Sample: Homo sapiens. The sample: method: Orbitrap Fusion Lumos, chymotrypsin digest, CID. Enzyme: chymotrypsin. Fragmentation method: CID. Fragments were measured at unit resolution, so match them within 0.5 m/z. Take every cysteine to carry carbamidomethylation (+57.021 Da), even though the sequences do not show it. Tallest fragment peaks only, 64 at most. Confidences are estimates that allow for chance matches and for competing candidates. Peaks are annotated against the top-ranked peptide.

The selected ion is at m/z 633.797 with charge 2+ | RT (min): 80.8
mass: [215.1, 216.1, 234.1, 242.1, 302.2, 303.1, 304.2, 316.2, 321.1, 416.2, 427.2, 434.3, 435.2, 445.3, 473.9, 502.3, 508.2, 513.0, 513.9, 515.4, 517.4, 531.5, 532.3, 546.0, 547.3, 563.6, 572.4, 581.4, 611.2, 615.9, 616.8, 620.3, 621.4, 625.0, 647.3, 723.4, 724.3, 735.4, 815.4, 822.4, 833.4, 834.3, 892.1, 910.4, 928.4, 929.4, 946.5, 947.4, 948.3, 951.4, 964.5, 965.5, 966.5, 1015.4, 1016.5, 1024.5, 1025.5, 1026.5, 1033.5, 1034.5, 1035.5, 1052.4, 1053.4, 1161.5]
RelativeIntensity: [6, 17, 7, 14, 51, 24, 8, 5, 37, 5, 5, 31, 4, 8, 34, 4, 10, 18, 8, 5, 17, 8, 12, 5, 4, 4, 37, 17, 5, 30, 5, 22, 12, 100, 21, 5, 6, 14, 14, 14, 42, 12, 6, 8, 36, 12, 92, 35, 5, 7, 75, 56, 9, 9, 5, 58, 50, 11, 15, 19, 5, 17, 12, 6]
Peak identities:
- 234.1: y2 +QS
- 321.1: y3 +S
- 434.3: y4 +L
- 620.3: y5 +W
- 735.4: y6 +D
- 822.4: y7 +S
- 951.4: y8 +E
- 1052.4: y9 +T
- 215.1: b2 +TI
- 316.2: b3 +T
- 445.3: b4 +E
- 532.3: b5 +S
- 647.3: b6 +D
- 833.4: b7 +W
- 946.5: b8 +L
- 1033.5: b9 +S
- 1161.5: b10 +Q
- 216.1: y2-H2O
- 416.2: y4-H2O
- 1034.5: y9-H2O
- 427.2: b4-H2O
- 815.4: b7-H2O
- 928.4: b8-H2O
- 1015.4: b9-H2O
- 625.0: prec-H2O++
- 435.2: y4 iso1
- 834.3: b7 iso1
- 929.4: b8-H2O iso1
- 947.4: b8 iso1
- 1016.5: b9-H2O iso1
- 1053.4: y9 iso1
Likeliest peptide: TITESDWLSQS [near certain, 99%]
PTMs: none
Calculated mass: 1265.5776 Da
Cleavages seen: 9 of 10
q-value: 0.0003
Peptide ends: one end was not made by the enzyme
Order taken from the database: T1-I2